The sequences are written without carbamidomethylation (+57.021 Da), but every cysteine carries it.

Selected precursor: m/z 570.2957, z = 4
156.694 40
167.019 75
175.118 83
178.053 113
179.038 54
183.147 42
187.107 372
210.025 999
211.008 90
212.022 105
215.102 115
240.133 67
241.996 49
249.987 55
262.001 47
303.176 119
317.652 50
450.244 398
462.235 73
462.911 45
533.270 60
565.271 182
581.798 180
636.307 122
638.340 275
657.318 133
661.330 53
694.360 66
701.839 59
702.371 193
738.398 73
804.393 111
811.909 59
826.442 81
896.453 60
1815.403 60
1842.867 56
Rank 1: DVQKADFAQIERQIADFGAR - firm
Mods: none
Formula: C99H156N30O32
Precursor mass error: +1.5 ppm
Cleavages seen: 11 of 19
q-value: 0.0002
Residues whose order the peaks leave open: D1-V2, Q3-D6, E11-I14, G18-A19
Annotated peaks: 175.118 (y1), 303.176 (y3), 450.244 (y4), 565.271 (y5), 636.307 (y6), 581.798 (y10++), 638.340 (y11++), 702.371 (y12++), 215.102 (b2), 657.318 (b6), 804.393 (b7), 187.107 (a2), 462.235 (int KADF)

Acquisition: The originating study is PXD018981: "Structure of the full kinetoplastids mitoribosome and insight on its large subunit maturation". The study's record names Leishmania tarentolae and Trypanosoma cruzi cruzi. Protein cleavage by trypsin. The instrument in this experiment was Q Exactive.